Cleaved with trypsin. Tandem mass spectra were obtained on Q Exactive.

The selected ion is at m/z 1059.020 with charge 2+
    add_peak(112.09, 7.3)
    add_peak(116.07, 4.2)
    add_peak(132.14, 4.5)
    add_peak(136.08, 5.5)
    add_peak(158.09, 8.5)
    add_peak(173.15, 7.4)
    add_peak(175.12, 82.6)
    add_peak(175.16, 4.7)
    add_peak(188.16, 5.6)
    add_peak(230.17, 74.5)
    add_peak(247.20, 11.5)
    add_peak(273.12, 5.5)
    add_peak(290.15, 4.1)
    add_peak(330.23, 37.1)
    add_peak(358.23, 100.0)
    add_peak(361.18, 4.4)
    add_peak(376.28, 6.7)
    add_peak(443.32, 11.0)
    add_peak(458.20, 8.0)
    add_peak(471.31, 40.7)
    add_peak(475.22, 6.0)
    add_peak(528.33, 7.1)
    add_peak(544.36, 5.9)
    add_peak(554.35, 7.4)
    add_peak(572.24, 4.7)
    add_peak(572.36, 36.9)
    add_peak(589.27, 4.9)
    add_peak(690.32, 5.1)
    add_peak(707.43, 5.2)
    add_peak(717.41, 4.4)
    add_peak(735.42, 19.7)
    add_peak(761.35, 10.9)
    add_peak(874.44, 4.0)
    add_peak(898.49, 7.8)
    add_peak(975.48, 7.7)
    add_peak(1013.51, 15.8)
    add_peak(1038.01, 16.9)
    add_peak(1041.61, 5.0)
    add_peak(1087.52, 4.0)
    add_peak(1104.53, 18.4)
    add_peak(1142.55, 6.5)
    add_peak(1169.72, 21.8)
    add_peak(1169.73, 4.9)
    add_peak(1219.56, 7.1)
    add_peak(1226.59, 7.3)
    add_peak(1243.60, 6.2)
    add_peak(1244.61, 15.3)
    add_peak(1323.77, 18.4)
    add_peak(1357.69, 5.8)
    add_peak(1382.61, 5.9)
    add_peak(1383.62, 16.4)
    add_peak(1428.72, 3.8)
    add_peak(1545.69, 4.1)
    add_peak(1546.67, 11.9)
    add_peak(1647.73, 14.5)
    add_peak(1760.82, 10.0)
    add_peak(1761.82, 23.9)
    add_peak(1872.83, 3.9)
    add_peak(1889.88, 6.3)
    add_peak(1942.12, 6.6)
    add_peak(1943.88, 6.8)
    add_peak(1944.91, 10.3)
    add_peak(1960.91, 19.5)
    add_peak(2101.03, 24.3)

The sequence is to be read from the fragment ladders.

Neutral precursor mass: 2116.025 Da, from m/z 1059.020 at charge 2+.

Beginning at water plus a proton (19.018), read the y ions from the C-terminus:
y1 175.12: +156.10 = R
y2 290.15: +115.03 = D
y3 361.18: +71.03 = A
y4 475.22: +114.04 = N
y5 589.27: +114.05 = N
y6 690.32: +101.05 = T
y7 761.35: +71.03 = A
y8 874.44: +113.09 = L/I
y9 975.48: +101.04 = T
y10 1104.53: +129.05 = E
y11 1219.56: +115.03 = D
y12 1382.61: +163.05 = Y
y13 1545.69: +163.08 = Y
Spacing between the final y ion and MH+: 571.34 = a gap consistent with R + W, after taking off the terminal +229.16

The b ladder begins at 1.007 (a proton) and is read from the N-terminus:
b1 358.23: +357.22 = Q with the terminal +229.16
b2 471.31: +113.08 = L/I
b3 572.36: +101.05 = T
b4 735.42: +163.06 = Y
b5 898.49: +163.07 = Y
b6 1013.51: +115.02 = D
b7 1142.55: +129.04 = E
b8 1243.60: +101.05 = T

The assignment is (tmt)-QLTYYDETIATNNADR, and calculation gives its mass as 2116.028 Da. The masses do not tell L from I, so that choice is not read from the ladders.

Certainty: 0.99
Peak labels: y1 at 175.12, y2 at 290.15, y3 at 361.18, y4 at 475.22, y5 at 589.27, y6 at 690.32, y7 at 761.35, y8 at 874.44, y9 at 975.48, y10 at 1104.53, y11 at 1219.56, y12 at 1382.61, y13 at 1545.69, b1 at 358.23, b2 at 471.31, b3 at 572.36, b4 at 735.42, b5 at 898.49, b6 at 1013.51, b7 at 1142.55, b8 at 1243.60, y1-NH3 at 158.09, y2-NH3 at 273.12, y4-NH3 at 458.20, y5-NH3 at 572.24, b3-H2O at 554.35, b4-H2O at 717.41, a1 at 330.23, a2 at 443.32, a3 at 544.36, a4 at 707.43, imm. R-NH3 at 112.09, imm. Y at 136.08, cleaved tag at 230.17